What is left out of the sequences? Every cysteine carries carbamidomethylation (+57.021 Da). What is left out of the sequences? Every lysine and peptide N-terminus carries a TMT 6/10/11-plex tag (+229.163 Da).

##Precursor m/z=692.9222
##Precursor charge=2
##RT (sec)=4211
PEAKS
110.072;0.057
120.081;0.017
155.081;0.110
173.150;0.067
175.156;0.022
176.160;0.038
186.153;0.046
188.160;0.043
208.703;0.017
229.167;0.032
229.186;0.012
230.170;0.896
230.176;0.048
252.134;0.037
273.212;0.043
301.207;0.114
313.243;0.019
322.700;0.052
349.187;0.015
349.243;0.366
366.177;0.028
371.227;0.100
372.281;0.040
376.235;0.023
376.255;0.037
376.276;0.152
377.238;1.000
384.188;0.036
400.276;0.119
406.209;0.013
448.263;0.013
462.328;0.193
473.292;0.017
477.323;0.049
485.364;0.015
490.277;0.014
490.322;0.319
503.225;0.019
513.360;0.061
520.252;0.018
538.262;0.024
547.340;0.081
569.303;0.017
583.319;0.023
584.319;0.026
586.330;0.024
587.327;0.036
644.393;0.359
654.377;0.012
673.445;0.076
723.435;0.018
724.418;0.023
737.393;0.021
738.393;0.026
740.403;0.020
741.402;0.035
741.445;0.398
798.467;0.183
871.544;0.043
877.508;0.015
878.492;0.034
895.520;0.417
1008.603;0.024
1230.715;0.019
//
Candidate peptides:
  FIPGPPGNK (confidence 0.99)
Mods: only the fixed ones | Formula: C60[13C]8H107N13[15N]2O15 | Calculated monoisotopic mass: 1383.8280 Da | Matched intensity: 78% | Organism: Homo sapiens
Ion assignments:
imm F	120.081
PG internal	155.081
intact tag	230.170
PGP internal	252.134
y4++	322.700
PGPP internal	349.187
a1	349.243
PPGN internal	366.177
y5++	371.227
y1	376.276
b1	377.238
PGPPG internal	406.209
y7++	448.263
a2	462.328
y2-NH3	473.292
b2	490.322
PGPPGN internal	520.252
y3	547.340
b4	644.393
b5-H2O	723.435
y5-NH3	724.418
b5	741.445
y6	798.467
b7-H2O	877.508
y7-NH3	878.492
b7	895.520
y8	1008.603

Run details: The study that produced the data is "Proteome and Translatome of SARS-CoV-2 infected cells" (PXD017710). Source species: Homo sapiens. The sample: run type: fraction series; material: cells; fraction: 7. Digest: trypsin. The instrument was Q Exactive HF, and the fragmentation method was HCD.